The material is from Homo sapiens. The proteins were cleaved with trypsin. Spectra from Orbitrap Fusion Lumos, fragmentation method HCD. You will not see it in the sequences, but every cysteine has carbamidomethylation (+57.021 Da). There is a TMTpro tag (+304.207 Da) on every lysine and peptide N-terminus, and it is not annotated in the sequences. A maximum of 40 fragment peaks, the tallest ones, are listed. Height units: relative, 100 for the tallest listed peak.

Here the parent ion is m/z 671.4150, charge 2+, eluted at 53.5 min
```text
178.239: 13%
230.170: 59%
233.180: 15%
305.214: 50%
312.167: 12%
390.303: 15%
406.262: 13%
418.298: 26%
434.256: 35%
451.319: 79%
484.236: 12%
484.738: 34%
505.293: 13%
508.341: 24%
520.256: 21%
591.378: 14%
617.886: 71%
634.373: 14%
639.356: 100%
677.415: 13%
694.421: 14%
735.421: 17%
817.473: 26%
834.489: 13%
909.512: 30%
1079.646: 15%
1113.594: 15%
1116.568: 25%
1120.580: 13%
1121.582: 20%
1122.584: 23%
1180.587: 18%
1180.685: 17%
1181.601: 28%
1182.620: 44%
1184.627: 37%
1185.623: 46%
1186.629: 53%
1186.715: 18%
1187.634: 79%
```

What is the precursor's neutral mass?
It comes to 1340.815 Da, via (m/z − 1.00728) × 2.

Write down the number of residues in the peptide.
Number of residues: 7.

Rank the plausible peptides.
1. ETVTVGK | good

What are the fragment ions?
{"305.21": "intact tag", "406.26": "a1", "434.26": "b1", "451.32": "y1", "508.34": "y2", "634.37": "b3", "735.42": "b4", "834.49": "b5"}